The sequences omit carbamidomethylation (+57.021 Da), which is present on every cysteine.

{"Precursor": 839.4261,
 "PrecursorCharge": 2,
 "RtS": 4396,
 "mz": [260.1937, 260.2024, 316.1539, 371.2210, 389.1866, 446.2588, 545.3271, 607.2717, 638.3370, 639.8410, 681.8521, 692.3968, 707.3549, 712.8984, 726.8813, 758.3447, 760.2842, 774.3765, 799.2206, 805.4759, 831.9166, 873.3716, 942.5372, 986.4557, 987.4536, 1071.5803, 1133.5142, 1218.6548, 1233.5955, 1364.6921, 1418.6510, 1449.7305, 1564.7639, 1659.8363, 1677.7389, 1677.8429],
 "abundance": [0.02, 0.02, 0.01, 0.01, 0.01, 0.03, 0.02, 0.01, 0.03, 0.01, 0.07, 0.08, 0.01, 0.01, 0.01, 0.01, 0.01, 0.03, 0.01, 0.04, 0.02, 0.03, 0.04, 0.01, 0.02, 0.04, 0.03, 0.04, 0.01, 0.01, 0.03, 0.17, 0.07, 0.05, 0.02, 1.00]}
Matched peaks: 260.19 [y2] | 316.15 [b3] | 446.26 [y4] | 545.33 [y5] | 607.27 [b6] | 638.34 [y11²⁺] | 681.85 [y12²⁺] | 692.40 [y6] | 774.38 [y14-NH3²⁺] | 805.48 [y7] | 873.37 [b8] | 942.54 [y8] | 986.46 [b9] | 1071.58 [y9] | 1133.51 [b10] | 1218.65 [y10] | 1418.65 [b13] | 1449.73 [y13] | 1564.76 [y14] | 1677.84 [p]
Sequences that fit:
- LDSSGFEHIFVGEIK | confident, 99%
Elemental formula: C77H116N18O24; Theoretical neutral mass: 1676.8410 Da; Share of listed intensity explained: 87%; Backbone bonds with an ion: 12 of 14; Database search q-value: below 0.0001; Residues whose order the peaks leave open: G12-E13, I14-K15

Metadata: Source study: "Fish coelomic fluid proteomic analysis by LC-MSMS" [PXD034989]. Cleaved with trypsin. These spectra were measured on timsTOF Pro.